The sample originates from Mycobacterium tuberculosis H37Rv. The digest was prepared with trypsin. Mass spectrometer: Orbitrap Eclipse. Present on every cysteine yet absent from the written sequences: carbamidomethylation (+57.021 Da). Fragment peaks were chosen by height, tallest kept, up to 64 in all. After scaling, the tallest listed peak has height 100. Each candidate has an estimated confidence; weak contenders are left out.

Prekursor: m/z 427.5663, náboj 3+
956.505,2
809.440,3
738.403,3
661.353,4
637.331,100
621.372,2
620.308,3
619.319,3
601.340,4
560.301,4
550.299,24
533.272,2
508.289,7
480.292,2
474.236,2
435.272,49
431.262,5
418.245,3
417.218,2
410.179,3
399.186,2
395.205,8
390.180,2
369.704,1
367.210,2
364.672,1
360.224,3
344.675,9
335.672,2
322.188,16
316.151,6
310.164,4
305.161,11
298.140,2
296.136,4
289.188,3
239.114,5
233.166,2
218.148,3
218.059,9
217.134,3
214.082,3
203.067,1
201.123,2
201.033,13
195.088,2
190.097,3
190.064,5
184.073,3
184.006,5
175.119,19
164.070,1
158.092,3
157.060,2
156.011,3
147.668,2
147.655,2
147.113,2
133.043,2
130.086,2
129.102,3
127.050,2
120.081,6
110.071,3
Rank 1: VQPFAHNLAQR - probable
Elemental formula: C57H89N19O15; Theoretical neutral mass: 1279.6786 Da; Precursor error: -1.2 ppm; Intensity explained: 11%; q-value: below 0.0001; Observed mass: 1279.677 Da; Order not fixed by the main ion series: V1-P3, N7-Q10
Marked peaks: immonium H (110.071), immonium F (120.081), y1-NH3 (158.092), y1 (175.119), y6 2+ (369.704), y5 (601.340), y6 (738.403), y7 (809.440), y8 (956.505)
Probably co-isolated: THGVILTEAAAAK (3+, m/z 427.91): y1 (147.113), y2 (218.148), b2 (239.114), y3 (289.188), b3 (296.136), y4 (360.224), b4 (395.205), y5 (431.262), b5 (508.289), y6 (560.301), b6 (621.372), y7 (661.353)